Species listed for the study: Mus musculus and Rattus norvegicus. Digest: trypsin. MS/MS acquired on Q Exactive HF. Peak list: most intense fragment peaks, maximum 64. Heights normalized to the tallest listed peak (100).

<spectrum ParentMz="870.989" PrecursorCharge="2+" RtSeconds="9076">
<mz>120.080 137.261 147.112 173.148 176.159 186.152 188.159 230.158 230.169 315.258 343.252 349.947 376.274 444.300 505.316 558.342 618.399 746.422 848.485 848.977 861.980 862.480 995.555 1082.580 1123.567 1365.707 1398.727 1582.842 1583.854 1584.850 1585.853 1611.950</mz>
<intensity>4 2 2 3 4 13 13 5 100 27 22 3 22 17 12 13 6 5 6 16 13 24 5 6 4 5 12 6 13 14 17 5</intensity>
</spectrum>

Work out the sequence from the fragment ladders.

The neutral mass of the precursor (m/z 870.989, 2+) is 1739.963 Da.

y series, read from the C-terminus, beginning at water plus a proton (19.018):
y1 376.274: +357.256 = K(+229.16)
y2 505.316: +129.042 = E
y3 618.399: +113.083 = L/I
y5 848.485: +230.086 = perhaps E + T (order unknown)
y6 995.555: +147.070 = F
y7 1082.580: +87.025 = S
y? 1398.727: +316.147 = unidentified residues
Mass difference, last y ion to MH+: 342.24 = L/I with the terminal +229.16

Reading from the N-terminal end, the b series starts at a proton (1.007):
b1 343.252: +342.245 = L/I with the terminal +229.16
b2 444.300: +101.048 = T
b3 558.342: +114.042 = N
b5 746.422: +188.080 = perhaps G + M, or S + T (order unknown)
b? 1123.567: +377.145 = unidentified residues
b? 1365.707: +242.140 = perhaps E + L/I (order unknown)
Subtract the last b ion from the whole peptide (MH+, less water): 357.25 = K(+229.16)

b 558.342 plus y 1082.580 differs from the neutral mass plus two protons by 101.06 = T

Result: [TMT6plex]-LTNTSF[230.086]LEK[TMT6plex], incomplete where a mass is shown. Any L could be I.

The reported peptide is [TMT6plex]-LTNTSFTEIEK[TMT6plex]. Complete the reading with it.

230.086 = TE (calculated 230.090)
Calculated mass 1739.971 Da; observed 1739.963 Da.

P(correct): 99%
What each peak is: 120.080: immonium F; 230.169: tag ion; 315.258: a1; 343.252: b1; 376.274: y1; 444.300: b2; 505.316: y2; 558.342: b3; 618.399: y3; 746.422: b5; 848.485: y5; 861.980: precursor-H2O^2; 862.480: precursor-NH3^2; 995.555: y6; 1082.580: y7; 1123.567: b8; 1365.707: b10; 1398.727: y10